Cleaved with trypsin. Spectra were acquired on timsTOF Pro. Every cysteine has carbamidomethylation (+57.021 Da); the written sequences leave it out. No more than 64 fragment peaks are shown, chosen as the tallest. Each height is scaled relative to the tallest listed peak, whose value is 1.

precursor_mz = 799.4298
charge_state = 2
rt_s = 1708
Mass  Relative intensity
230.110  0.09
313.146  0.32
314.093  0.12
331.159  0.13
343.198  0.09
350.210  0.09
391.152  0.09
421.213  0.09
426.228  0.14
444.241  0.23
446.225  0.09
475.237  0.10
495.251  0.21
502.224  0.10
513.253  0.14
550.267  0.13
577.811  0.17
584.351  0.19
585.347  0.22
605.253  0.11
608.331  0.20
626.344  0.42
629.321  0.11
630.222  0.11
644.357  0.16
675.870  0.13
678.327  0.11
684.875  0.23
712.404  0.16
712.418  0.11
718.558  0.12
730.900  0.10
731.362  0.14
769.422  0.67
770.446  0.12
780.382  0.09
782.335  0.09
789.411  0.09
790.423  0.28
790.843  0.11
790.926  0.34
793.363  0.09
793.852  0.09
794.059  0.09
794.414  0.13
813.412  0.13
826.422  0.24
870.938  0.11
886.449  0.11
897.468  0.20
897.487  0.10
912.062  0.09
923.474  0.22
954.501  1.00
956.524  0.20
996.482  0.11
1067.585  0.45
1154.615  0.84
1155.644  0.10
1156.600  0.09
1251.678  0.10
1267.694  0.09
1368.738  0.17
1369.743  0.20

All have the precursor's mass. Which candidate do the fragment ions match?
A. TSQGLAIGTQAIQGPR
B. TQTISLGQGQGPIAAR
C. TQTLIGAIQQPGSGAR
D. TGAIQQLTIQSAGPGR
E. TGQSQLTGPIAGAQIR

B
Matched b and y ions stand at 1 for A, 16 for B, 8 for C, 5 for D and 1 for E.

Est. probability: 0.99
Assigned peaks: b2 = 230.110, b3-H2O = 313.146, b3 = 331.159, b4-H2O = 426.228, b4 = 444.241, b5-H2O = 513.253, y12^2 = 577.811, y6 = 584.351, b6-H2O = 626.344, b6 = 644.357, y14-H2O^2 = 675.870, y14^2 = 684.875, y7 = 712.404, y8 = 769.422, p-H2O^2 = 790.423, p-NH3^2 = 790.926, b9 = 886.449, y9 = 897.487, y10 = 954.501, y11 = 1067.585, y12 = 1154.615, y13 = 1267.694, y14 = 1368.738, y14+i = 1369.743